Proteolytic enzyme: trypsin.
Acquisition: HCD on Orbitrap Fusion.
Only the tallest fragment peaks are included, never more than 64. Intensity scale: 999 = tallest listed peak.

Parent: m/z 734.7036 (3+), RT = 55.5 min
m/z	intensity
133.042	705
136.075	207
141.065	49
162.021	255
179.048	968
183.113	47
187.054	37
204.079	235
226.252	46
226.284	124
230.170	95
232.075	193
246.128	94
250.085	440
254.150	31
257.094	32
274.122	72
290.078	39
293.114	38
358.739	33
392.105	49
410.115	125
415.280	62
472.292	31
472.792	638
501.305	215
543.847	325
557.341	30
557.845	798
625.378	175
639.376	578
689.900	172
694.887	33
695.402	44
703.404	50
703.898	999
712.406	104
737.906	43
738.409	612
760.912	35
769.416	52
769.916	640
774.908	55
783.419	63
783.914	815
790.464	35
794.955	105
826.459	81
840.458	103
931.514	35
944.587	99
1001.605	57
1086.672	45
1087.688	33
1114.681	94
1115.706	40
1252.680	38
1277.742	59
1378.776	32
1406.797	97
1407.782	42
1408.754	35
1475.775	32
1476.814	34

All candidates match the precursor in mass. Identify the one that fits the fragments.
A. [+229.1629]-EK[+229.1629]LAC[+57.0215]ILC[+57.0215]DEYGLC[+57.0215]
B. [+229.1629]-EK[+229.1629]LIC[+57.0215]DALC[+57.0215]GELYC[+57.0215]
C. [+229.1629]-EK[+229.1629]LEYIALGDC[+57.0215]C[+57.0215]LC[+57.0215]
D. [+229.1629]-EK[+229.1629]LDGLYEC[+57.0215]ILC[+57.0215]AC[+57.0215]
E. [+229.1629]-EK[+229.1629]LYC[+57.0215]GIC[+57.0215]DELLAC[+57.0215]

The answer is D, [+229.1629]-EK[+229.1629]LDGLYEC[+57.0215]ILC[+57.0215]AC[+57.0215].

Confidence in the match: 98%
Fragment ions:
m/z 133.042: imm C(cam)
m/z 136.075: imm Y
m/z 179.048: y1
m/z 230.170: whole tag
m/z 232.075: y2-H2O
m/z 246.128: internal C[+57.0215]I-CO
m/z 250.085: y2
m/z 274.122: internal C[+57.0215]I
m/z 290.078: internal EC[+57.0215]
m/z 293.114: internal YE
m/z 358.739: b2^2
m/z 392.105: y3-H2O
m/z 410.115: y3
m/z 415.280: b3^2
m/z 472.792: b4^2
m/z 501.305: b5^2
m/z 557.845: b6^2
m/z 639.376: b7^2
m/z 694.887: b8-H2O^2
m/z 703.898: b8^2
m/z 774.908: b9-H2O^2
m/z 783.914: b9^2
m/z 840.458: b10^2
m/z 944.587: b4
m/z 1001.605: b5
m/z 1114.681: b6
m/z 1277.742: b7
m/z 1406.797: b8